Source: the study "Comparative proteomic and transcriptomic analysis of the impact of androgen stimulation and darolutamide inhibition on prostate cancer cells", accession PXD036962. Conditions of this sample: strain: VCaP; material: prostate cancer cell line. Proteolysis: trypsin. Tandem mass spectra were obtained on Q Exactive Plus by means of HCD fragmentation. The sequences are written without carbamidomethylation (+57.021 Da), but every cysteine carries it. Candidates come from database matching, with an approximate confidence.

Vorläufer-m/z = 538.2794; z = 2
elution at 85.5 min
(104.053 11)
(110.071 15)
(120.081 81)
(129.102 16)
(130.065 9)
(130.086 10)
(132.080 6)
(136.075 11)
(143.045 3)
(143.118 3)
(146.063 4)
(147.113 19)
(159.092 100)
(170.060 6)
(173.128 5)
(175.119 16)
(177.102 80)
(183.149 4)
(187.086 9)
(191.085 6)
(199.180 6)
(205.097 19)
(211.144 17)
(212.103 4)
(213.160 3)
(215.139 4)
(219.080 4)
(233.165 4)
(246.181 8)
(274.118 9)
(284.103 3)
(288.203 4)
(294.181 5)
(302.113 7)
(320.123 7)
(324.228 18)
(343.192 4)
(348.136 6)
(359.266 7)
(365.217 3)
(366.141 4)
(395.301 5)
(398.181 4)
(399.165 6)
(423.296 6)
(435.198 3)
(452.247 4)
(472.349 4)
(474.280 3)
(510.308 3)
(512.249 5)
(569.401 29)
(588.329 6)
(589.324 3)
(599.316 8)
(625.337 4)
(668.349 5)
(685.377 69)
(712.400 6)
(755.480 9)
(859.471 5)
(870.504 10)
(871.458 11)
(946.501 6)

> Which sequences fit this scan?
1) GFWPNWLR - 99%

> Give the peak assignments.
120.08	imm F
159.09	imm W
175.12	y1
177.10	a2
187.09	b2-H2O
205.10	b2
212.10	int PN
288.20	y2
343.19	y5^2
398.18	int WPN
474.28	y3
588.33	y4
668.35	y5-NH3
685.38	y5
871.46	y6

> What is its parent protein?
Kidney mitochondrial carrier protein 1 (SLC25A30, Q5SVS4), residues 264 to 271; the same sequence is also encoded elsewhere (other genes: 1).

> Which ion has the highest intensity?
What appears at m/z 159.092 is imm W, namely the immonium ion of tryptophan.

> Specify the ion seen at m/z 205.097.
The ion observed at m/z 205.097 is b2. It represents the first 2 residues (GF), charge 1+.